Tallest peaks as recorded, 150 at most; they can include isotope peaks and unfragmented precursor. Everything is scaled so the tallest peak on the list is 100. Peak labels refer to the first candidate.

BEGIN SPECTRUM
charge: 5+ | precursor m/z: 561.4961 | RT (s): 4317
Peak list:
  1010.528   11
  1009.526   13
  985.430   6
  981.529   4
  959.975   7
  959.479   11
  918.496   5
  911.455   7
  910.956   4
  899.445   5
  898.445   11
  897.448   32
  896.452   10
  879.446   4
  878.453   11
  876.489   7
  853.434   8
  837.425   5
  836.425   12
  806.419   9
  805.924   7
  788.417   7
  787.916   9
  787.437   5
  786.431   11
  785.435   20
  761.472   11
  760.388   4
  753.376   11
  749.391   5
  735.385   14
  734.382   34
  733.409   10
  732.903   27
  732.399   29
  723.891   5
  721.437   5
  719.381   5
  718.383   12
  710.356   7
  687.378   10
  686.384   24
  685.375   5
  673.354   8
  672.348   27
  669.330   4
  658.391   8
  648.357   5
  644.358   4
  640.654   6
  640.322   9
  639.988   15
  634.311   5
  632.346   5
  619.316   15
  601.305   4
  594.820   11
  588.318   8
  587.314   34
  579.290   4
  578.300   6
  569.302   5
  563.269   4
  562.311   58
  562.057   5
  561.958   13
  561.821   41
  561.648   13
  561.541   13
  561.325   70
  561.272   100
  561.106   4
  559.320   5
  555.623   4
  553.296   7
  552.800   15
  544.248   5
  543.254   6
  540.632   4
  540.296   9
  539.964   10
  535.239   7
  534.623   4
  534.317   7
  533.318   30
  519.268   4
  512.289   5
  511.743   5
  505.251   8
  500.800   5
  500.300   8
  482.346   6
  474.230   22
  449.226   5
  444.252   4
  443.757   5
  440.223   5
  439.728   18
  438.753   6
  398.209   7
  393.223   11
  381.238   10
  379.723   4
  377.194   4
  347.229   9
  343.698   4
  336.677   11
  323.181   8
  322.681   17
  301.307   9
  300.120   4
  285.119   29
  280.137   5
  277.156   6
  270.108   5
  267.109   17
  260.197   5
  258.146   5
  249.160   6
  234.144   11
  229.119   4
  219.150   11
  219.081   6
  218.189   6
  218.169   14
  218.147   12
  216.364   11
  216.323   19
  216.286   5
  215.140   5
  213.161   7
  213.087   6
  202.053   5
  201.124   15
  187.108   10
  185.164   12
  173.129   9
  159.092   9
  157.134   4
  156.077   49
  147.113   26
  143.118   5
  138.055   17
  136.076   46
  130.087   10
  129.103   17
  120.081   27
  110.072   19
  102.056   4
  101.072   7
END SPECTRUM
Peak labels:
* 147.11 = y1 +K
* 619.32 = y5
* 718.38 = y6 +V
* 918.50 = y8 +SL
* 787.92 = y14++
* 853.43 = y15++ +M
* 569.30 = y15+++
* 910.96 = y16++ +D
* 959.48 = y17++ +P
* 639.99 = y17+++
* 474.23 = b4
* 587.31 = b5 +L
* 686.38 = b6 +V
* 343.70 = b6++
* 443.76 = b8++ +LS
* 129.10 = y1-H2O
* 130.09 = y1-NH3
* 601.31 = y5-H2O
* 559.32 = a5
* 658.39 = a6
* 300.12 = internal-SPD
* 102.06 = imm(E)
* 110.07 = imm(H)
* 120.08 = imm(F)
* 588.32 = b5 isotope
* 640.32 = y17+++ isotope
* 640.65 = y17+++ 2nd isotope
* 719.38 = y6 isotope
* 788.42 = y14++ isotope
* 911.46 = y16++ isotope
* 959.98 = y17++ isotope
Match: RSTELVLSPDMPRTSNTSLVTSFHK (probable)
PTMs: none | Intensity explained: 20% | Order not shown by the fragments: R1-E4, L7-S8, P12-T17, S18-L19, T21-H24
Probable second peptide in the scan: AM(+15.99)SRPILYSNWLSK, 3+, precursor 561.30. Ions: b2 219.08, y2 234.14, y3 347.23, b6 672.35, y6 734.38, b7 785.44, y7 897.45, y8 1010.53

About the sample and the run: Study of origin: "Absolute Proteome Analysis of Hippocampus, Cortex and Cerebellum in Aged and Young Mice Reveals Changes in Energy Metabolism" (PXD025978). Organism of origin: Mus musculus. Experimental condition: strain: C57BL/10J; extract: SDS lysate, MED FASP LysC and trypsin digest. Proteins were cut into peptides with trypsin. Instrument used: Q Exactive HF. Fragmentation used: HCD.